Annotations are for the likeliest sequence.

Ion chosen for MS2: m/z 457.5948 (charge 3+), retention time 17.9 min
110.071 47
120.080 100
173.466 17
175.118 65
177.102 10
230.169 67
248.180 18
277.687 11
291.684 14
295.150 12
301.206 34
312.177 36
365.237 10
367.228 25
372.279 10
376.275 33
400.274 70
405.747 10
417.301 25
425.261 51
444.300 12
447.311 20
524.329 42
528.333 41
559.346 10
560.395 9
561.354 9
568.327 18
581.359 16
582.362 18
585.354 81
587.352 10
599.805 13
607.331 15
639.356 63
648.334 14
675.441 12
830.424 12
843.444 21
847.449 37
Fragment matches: 175.118: y1 | 312.177: y2 | 425.261: y3 | 524.329: y4 | 639.356: y5 | 843.444: y7 | 301.206: b1 | 400.274: b2 | 528.333: b3 | 585.354: b4 | 847.449: b6 | 295.150: y2-NH3 | 568.327: b4-NH3 | 830.424: b6-NH3 | 372.279: a2 | 110.071: immonium H | 120.080: immonium F | 230.169: intact tag
Proposed sequence: [+229.1629]-AVQGFDVIHR - near certain
PTMs: a TMT 6/10/11-plex tag on the N-terminus | Calculated monoisotopic mass: 1369.7669 Da | Mass error: -3.2 ppm | Protein match: Peptidyl-prolyl cis-trans isomerase-like 1 (CTHT_0059490, G0SES0) | Protein positions: 597-606 | Organism: Chaetomium thermophilum | Neutral mass: 1369.763 Da | Residues the ladder does not order: none

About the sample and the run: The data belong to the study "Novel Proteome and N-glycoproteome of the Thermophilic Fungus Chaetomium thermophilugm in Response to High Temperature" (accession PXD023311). Taxon: Thermochaetoides thermophila. Sample details: strain: CGMCC 3.17990; material: mycelium; medium: CCM medium; time: 3 days growth; temperature: 30, 50 and 55 °C mixed in one TMT set; fraction: 10. Protease: trypsin. Instrument and fragmentation method: Q Exactive Plus, HCD.